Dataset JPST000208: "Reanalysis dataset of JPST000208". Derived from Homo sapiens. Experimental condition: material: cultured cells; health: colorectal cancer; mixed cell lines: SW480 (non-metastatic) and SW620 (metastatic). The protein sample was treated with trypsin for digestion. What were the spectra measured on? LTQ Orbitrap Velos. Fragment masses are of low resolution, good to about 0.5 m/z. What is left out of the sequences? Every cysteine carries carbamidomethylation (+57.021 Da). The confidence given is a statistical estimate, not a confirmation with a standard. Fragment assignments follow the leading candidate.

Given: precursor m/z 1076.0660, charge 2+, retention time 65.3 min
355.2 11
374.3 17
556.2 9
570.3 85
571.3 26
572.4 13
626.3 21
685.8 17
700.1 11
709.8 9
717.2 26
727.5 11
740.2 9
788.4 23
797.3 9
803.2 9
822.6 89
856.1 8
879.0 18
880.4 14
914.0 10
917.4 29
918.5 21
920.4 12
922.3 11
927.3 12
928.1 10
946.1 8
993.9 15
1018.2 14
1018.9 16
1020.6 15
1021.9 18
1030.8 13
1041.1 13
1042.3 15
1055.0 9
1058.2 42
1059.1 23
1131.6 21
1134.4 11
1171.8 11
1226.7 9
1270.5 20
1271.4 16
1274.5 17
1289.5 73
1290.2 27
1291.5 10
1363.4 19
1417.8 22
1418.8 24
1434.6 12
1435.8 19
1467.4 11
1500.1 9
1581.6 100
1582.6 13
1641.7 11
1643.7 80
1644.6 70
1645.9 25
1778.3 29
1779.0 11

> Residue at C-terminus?
Lysine, written K.

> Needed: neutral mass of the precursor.
2150.117 Da, from (m/z − 1.00728) × 2.

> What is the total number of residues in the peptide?
Peptide length = 20 residues.

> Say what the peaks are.
374.3: y4; 570.3: y6; 788.4: y8; 917.4: y9; 1018.2: y10; 1131.6: y11; 1289.5: y13; 1417.8: y14; 1643.7: y16; 822.6: y16++; 879.0: y17++; 1020.6: b9; 1363.4: b12; 1434.6: b13; 1581.6: b14; 946.1: b17++; 571.3: y6 M+1; 918.5: y9 M+1; 1418.8: y14 M+1; 1582.6: b14 M+1; 1644.6: y16 M+1

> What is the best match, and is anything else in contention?
FCSLPEKGTLTEAFPVLGGK (secure, 99%)